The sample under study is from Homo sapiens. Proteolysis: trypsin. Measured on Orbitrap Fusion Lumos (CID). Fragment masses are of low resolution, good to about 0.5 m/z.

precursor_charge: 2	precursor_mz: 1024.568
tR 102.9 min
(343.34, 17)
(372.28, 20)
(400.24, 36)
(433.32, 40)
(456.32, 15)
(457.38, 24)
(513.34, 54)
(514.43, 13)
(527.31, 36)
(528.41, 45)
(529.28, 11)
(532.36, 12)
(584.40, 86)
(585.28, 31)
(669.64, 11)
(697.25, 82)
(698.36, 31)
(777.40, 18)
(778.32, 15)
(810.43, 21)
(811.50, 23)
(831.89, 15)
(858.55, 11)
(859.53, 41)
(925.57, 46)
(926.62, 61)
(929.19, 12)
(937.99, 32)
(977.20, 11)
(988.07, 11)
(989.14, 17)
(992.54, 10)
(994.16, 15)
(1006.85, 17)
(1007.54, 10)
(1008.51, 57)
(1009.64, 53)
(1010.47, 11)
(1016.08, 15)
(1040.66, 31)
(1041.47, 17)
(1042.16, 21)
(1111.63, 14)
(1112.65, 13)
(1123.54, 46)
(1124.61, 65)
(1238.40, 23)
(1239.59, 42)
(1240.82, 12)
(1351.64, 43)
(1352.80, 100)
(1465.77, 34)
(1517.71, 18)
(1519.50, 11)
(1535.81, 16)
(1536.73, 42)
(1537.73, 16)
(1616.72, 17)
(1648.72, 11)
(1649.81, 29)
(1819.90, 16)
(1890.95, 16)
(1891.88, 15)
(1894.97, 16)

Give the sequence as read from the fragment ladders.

Precursor: m/z 1024.568; charge: 2+; neutral mass: 2047.121 Da.

y ions in order from the C-terminus, measured from water plus a proton (19.018):
y2 433.32: +414.30 = a gap (could be G + K(+229.16), in either order)
y3 532.36: +99.04 = V
y5 777.40: +245.04 = a gap (could be M + N, in either order)
y7 1008.51: +231.11 = a gap (could be A + C(+57.02), in either order)
y8 1123.54: +115.03 = D
y10 1351.64: +228.10 = a gap (could be D + L/I, or E + V, or M + P, or N + N, in either order)
y12 1535.81: +184.17 = a gap (could be A + L/I, or P + S, in either order)
y13 1648.72: +112.91 = L/I
Intact peptide (MH+) less the final y ion: 399.41 = a gap (could be A + V, or G + L/I, after taking off the terminal +229.16, in either order)

The b ions, taken from the N-terminus, build up from a proton (1.007):
b2 400.24: +399.23 = a gap (could be A + V, or G + L/I, after taking off the terminal +229.16, in either order)
b3 513.34: +113.10 = L/I
b4 584.40: +71.06 = A
b6 810.43: +226.03 = a gap (could be E + P, or L/I + L/I, in either order)
b7 925.57: +115.14 = D
b8 1040.66: +115.09 = D
b9 1111.63: +70.97 = A

Across the two ladders, b 584.40 to the complement of y 1351.64: 113.10 = L/I
Across the two ladders, b 810.43 to the complement of y 1351.64: 112.93 = L/I
Across the two ladders, b 1111.63 to the complement of y 777.40: 160.11 = C(+57.02)

These steps get as far as <gap 399.23>LALLDDAC[+57.0215]<gap 245.04>V<gap 414.30>, leaving the gaps open. Mass does not tell L from I, so L stands for either.

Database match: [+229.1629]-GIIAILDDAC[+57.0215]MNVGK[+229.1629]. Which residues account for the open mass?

399.23 = [+229.1629]-GI (calculated 399.268)
245.04 = MN (calculated 245.083)
414.30 = GK[+229.1629] (calculated 414.279)
The whole peptide comes to 2047.121 Da, against 2047.121 measured.

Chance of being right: 99%
Peaks accounted for: 372.28: a2 | 400.24: b2 | 433.32: y2 | 513.34: b3 | 514.43: b3 iso1 | 532.36: y3 | 584.40: b4 | 585.28: b4 iso1 | 777.40: y5 | 810.43: b6 | 925.57: b7 | 1008.51: y7 | 1040.66: b8 | 1041.47: b8 iso1 | 1111.63: b9 | 1123.54: y8 | 1351.64: y10 | 1517.71: y12-18 | 1535.81: y12 | 1648.72: y13